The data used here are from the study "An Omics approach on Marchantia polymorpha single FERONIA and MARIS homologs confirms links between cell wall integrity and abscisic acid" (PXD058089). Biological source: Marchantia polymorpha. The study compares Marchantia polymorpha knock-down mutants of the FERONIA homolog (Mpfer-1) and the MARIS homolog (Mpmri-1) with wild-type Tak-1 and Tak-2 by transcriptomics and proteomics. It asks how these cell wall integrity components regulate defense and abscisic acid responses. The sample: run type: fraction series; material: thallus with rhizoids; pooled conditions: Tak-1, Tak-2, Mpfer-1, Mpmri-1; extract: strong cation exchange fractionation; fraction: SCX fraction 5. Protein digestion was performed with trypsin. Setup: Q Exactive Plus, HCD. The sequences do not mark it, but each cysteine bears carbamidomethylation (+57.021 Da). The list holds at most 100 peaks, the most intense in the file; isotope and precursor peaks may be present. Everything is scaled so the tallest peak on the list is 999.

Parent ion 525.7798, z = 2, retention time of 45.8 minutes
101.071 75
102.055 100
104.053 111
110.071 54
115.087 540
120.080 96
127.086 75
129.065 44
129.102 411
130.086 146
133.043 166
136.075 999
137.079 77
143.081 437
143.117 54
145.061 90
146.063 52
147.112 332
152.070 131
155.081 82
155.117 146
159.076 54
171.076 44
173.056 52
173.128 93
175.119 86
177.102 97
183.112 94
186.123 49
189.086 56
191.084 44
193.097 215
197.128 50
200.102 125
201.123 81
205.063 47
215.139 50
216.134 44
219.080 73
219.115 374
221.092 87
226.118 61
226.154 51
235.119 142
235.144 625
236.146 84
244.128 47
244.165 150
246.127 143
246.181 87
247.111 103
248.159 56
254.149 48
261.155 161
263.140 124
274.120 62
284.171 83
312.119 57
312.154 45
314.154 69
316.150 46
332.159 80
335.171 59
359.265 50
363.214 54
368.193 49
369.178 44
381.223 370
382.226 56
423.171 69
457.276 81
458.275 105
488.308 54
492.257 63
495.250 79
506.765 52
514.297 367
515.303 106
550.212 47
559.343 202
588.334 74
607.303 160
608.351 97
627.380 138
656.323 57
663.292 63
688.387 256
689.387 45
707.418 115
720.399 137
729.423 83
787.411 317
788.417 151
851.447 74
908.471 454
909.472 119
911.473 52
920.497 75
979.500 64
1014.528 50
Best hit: AAGYEAELVK
ID confidence: 90%
Alternative assignments: n/a
Elemental formula: C47H75N11O16 | Neutral mass: 1049.545 Da | Order not fixed by the main ion series: none
Fragment matches:
* 102.055 = imm E
* 115.087 = a2
* 129.102 = y1-18
* 130.086 = y1-17
* 136.075 = imm Y
* 137.079 = imm Y isotope
* 143.081 = b2
* 147.112 = y1
* 200.102 = b3
* 246.181 = y2
* 359.265 = y3
* 488.308 = y4
* 559.343 = y5
* 688.387 = y6
* 689.387 = y6 isotope
* 851.447 = y7
* 908.471 = y8
* 909.472 = y8 isotope
* 979.500 = y9